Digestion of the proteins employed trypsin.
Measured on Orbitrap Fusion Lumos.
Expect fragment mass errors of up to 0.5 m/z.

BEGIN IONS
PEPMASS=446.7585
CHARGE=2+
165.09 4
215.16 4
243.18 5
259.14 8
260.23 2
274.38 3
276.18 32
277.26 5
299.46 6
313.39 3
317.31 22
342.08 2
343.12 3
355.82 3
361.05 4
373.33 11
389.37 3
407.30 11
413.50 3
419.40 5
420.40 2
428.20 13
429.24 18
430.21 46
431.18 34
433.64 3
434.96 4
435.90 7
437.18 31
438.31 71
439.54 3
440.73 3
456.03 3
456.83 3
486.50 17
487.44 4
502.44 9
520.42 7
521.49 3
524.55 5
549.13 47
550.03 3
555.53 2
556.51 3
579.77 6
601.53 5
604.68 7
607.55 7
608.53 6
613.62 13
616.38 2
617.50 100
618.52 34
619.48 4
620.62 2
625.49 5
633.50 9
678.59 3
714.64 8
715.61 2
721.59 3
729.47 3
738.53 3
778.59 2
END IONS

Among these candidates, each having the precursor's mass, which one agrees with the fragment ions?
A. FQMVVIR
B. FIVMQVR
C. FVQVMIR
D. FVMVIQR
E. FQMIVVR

E fits best.

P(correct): 0.95
Explained peaks: 259.14 b2-NH3 | 274.38 y2 | 276.18 b2 | 373.33 y3 | 389.37 b3-H2O | 407.30 b3 | 486.50 y4 | 487.44 y4 iso1 | 502.44 b4-H2O | 520.42 b4 | 521.49 b4 iso1 | 617.50 y5 | 618.52 y5 iso1 | 619.48 b5